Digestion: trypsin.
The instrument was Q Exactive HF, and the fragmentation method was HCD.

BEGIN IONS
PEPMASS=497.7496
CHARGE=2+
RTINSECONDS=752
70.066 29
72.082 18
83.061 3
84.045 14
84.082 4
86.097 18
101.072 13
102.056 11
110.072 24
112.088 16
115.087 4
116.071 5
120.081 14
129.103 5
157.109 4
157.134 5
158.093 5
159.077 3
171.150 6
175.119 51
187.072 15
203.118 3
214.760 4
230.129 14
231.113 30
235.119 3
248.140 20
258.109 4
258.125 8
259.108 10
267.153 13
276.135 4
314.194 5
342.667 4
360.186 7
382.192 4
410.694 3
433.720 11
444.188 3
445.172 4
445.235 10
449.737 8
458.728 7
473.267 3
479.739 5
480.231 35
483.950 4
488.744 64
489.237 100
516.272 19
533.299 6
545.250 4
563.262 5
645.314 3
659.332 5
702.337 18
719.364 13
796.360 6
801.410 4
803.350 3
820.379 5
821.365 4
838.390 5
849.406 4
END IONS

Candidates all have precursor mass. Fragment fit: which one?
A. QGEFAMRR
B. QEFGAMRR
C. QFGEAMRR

QFGEAMRR, candidate C. Matches (b and y ions) = 6 for A, 7 for B and 9 for C.

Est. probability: 95%
Fragment ions: 84.045 imm(E-H2O); 101.072 a1; 102.056 imm(E); 112.088 imm(R-NH3); 120.081 imm(F); 157.109 y1-H2O; 158.093 y1-NH3; 159.077 int. GE-CO; 175.119 y1; 187.072 int. GE; 248.140 a2; 258.109 int. GEA; 258.125 b2-H2O; 259.108 b2-NH3; 267.153 y4 2+; 276.135 b2; 314.194 y2-NH3; 360.186 y6 2+; 410.694 b7 2+; 433.720 y7 2+; 444.188 b4-H2O; 445.172 b4-NH3; 445.235 y3-NH3; 488.744 prec-H2O 2+; 489.237 prec-NH3 2+; 516.272 y4-NH3; 533.299 y4; 645.314 y5-NH3; 702.337 y6-NH3; 719.364 y6; 803.350 b7-NH3; 820.379 b7; 849.406 y7-NH3